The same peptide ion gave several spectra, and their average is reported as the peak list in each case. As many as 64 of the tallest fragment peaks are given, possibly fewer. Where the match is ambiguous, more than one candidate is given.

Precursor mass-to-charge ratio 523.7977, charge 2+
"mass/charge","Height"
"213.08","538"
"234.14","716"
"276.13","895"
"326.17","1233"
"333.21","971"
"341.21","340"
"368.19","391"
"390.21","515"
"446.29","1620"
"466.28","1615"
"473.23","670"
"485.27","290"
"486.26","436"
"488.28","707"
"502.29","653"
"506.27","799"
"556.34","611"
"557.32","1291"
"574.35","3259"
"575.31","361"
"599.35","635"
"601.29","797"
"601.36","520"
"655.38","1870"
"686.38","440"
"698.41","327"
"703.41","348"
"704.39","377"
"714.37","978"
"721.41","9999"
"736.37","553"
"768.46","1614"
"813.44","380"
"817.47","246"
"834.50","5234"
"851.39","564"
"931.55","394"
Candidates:
- DPLFQLVSK, probability 99%
PTMs: none
Chemical formula: C49H79N11O14
Calculated mass: 1045.5808 Da
Matched intensity: 83%
Cleavages seen: 7 of 8
Order taken from the database: S8-K9
Identified fragments: y2 = 234.14, y3 = 333.21, y4 = 446.29, y5 = 574.35, y6 = 721.41, y7 = 834.50, y8 = 931.55, y8^2 = 466.28, b2 = 213.08, b3 = 326.17, b4 = 473.23, b5 = 601.29, b6 = 714.37, b7 = 813.44, y5-H2O = 556.34, y5-NH3 = 557.32, y6-H2O = 703.41, y6-NH3 = 704.39, y7-NH3 = 817.47, a6 = 686.38, int FQ = 276.13, int QLV = 341.21, int PLFQ = 486.26, int FQLV = 488.28, int LFQL = 502.29, int PLFQL = 599.35, int PLFQLV = 698.41

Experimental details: Organism(s): Zea mays. Frag. method: CID.